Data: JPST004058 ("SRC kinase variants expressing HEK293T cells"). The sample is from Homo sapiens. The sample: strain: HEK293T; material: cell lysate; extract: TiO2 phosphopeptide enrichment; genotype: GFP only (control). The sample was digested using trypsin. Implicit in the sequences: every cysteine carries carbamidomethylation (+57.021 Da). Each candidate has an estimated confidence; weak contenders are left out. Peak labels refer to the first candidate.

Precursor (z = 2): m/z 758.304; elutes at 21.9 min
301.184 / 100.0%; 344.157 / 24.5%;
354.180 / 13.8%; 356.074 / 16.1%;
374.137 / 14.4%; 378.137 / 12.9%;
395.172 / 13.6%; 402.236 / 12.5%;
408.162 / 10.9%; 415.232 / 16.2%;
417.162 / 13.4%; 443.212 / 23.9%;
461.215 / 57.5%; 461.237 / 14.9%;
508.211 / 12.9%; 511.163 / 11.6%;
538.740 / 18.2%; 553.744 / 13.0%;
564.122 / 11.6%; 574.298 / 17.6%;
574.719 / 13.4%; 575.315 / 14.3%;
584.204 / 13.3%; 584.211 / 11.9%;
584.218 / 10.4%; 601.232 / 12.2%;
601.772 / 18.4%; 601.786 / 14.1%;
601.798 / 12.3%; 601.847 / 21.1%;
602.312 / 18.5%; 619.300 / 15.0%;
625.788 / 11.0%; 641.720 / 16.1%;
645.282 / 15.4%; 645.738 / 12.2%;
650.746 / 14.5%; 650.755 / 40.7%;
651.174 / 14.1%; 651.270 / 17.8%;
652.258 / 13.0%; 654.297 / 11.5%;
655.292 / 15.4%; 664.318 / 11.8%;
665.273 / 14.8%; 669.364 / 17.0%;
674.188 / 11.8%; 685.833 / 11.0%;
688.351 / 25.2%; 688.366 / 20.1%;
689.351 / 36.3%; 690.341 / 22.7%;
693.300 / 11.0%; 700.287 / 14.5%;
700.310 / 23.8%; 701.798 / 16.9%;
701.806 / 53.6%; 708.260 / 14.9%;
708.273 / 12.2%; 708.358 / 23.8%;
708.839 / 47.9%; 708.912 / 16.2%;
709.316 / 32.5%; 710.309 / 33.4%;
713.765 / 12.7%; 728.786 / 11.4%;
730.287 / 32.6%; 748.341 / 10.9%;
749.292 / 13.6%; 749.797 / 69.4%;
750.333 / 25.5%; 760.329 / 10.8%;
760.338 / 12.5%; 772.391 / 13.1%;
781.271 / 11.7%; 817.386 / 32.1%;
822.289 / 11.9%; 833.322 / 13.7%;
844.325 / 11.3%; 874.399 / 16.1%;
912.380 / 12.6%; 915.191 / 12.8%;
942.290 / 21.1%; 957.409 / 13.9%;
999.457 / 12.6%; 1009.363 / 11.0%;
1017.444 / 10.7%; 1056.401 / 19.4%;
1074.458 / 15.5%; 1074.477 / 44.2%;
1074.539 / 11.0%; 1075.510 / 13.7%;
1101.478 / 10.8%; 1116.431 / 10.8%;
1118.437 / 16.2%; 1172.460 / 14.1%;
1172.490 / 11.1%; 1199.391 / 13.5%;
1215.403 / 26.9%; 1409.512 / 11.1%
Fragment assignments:
| m/z | ion |
|---|---|
| 301.184 | y3 |
| 344.157 | b3 |
| 461.215 | y4 |
| 574.298 | y5 |
| 601.232 | b6-H3PO4 |
| 601.772 | y11-H3PO4^2+ |
| 650.755 | y11^2+ |
| 688.351 | y6 |
| 709.316 | precursor-H3PO4^2+ |
| 730.287 | b7-H3PO4 |
| 749.292 | precursor-H2O^2+ |
| 749.797 | precursor-NH3^2+ |
| 817.386 | y7 |
| 844.325 | b8-H3PO4 |
| 942.290 | b8 |
| 957.409 | b9-H3PO4 |
| 1017.444 | y9-H3PO4 |
| 1074.477 | y10-H3PO4 |
| 1172.460 | y10 |
| 1215.403 | b10 |
First choice: TNQGS(+79.97)MENLCPGK
Estimated confidence: 99%
Other candidates: none found
Monoisotopic mass: 1514.5895 Da | Cleavages seen: 7 of 12 | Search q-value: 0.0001 | Protein: Inositol hexakisphosphate and diphosphoinositol-pentakisphosphate kinase 1 (PPIP5K1, Q6PFW1) | Location: 940-952 | Protein's organism: Homo sapiens | Measured neutral mass: 1514.593 Da | Residues the ladder does not order: T1-N2, G4-M6, P11-K13